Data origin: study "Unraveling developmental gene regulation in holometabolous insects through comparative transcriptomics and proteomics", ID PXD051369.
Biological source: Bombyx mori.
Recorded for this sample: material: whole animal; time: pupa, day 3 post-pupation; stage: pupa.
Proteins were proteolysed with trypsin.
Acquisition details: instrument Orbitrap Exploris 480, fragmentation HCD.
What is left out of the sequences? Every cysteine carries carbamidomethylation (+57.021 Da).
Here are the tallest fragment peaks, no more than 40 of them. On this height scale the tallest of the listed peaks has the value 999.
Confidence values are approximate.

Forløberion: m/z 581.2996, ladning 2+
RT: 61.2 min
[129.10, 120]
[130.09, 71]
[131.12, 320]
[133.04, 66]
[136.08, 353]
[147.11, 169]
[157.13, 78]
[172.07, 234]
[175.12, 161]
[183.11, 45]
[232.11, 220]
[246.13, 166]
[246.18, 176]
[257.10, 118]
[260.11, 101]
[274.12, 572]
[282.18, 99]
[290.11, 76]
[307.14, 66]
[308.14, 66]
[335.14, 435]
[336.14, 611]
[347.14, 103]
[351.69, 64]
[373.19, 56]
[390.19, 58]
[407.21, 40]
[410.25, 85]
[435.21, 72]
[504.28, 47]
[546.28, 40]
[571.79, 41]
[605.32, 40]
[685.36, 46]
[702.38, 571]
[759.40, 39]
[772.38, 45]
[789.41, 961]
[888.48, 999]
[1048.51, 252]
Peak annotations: y1 at 175.12; y4 at 504.28; y5 at 605.32; y6 at 702.38; y6^2 at 351.69; y7 at 789.41; y8 at 888.48; y9 at 1048.51; b2 at 274.12; b3 at 373.19; y6-NH3 at 685.36; y7-NH3 at 772.38; a2 at 246.13; internal CV-CO at 232.11; internal CV at 260.11; internal CVS at 347.14; imm. C(cam) at 133.04
Candidate peptides:
- ICVSPTSLER (99%)
PTMs: only the fixed ones; Chemical formula: C48H84N14O17S; Mass error: -1.1 ppm; Bonds covered: 7 of 9; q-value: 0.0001; Order not shown by the fragments: S7-E9